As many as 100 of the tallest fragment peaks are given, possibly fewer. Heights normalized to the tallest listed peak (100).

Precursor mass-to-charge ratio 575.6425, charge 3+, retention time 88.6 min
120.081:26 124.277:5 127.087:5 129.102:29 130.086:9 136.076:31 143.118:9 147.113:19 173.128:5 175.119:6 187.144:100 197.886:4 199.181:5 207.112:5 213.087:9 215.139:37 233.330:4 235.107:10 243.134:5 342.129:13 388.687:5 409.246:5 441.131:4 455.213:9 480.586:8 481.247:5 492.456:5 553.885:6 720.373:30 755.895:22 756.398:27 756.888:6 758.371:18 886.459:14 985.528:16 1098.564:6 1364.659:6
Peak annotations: y1 +K at 147.113; y3 +YV at 409.246; y6 +GYE at 758.371; y7 +K at 886.459; y8 +V at 985.528; y12²⁺ at 720.373; y12³⁺ at 480.586; y13²⁺ +A at 755.895; b2 +TL at 215.139; y1-H2O at 129.102; y1-NH3 at 130.086; a2 at 187.144; int PD at 213.087; int EI at 243.134; int PDE at 342.129; int PDEI at 455.213; imm. Y at 136.076; y13²⁺ M+1 at 756.398
What it could be:
1) TLAPDEIVKGYEYVK - 0.99
PTMs: none
Monoisotopic mass: 1723.9033 Da
Precursor error: +1.4 ppm
Cleavages seen: 7 of 14
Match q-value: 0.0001
Source protein: Non-homologous end joining protein Ku (ku, A0ABN3Z7J4)
Taxon: Bacillus atrophaeus
Residues whose order the peaks leave open: T1-L2, P4-I7, G10-E12, Y13-V14

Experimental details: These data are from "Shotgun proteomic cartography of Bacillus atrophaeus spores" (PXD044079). The sample analysed here came from Bacillus atrophaeus ATCC 9372. Experimental condition: strain: ATCC 9372; material: spores; extract: SDS-PAGE single band, trypsin digest. Protease: trypsin. Instrument of acquisition: Q Exactive HF.